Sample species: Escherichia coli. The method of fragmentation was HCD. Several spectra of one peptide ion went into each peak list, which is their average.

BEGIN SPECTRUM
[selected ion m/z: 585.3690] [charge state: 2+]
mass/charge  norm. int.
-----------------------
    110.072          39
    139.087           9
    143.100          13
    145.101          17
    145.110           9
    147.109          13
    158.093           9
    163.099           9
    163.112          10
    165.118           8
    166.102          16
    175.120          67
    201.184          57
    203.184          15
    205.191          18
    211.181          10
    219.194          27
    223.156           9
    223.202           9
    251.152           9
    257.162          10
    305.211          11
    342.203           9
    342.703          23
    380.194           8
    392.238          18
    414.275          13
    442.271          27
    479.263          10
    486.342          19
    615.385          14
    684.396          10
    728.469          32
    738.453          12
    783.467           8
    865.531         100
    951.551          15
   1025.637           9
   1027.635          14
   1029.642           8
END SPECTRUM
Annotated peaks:
mz,ion
110.072,immonium H
158.093,y1-NH3
175.120,y1
257.162,y2-NH3
305.211,whole tag
342.203,int. IEV
392.238,b4++
414.275,a1
442.271,b1
486.342,y4
615.385,y5
684.396,b3
728.469,y6
783.467,b4
Candidate: (+304.21)-HIEVIVR (confidence 0.99)
PTMs: an iTRAQ 8-plex tag on the N-terminus | Cleavages seen: 5 of 6 | Protein match: DNA-directed RNA polymerase subunit beta' (rpoC, P0A8T7) | Residues: 1252-1258 | Taxon: Escherichia coli